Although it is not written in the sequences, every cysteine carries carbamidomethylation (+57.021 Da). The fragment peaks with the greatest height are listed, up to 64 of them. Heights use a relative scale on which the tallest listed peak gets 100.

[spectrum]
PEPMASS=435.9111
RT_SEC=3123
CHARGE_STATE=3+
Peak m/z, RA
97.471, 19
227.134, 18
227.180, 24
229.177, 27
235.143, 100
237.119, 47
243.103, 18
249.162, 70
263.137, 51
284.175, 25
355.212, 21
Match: YVYIGELLAHK
Assignment confidence: tentative, 50%
Runners-up: another sequence or form (tentative, 50%)
Observed mass: 1304.711 Da
Labelled peaks: 235.143 [a2], 263.137 [b2], 284.175 [y2], 355.212 [y3]

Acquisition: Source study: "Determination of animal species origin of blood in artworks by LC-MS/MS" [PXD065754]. Conditions of this sample: extract: tryptic peptide digest. Proteins were digested with trypsin. The experiment used timsTOF HT as its mass spectrometer.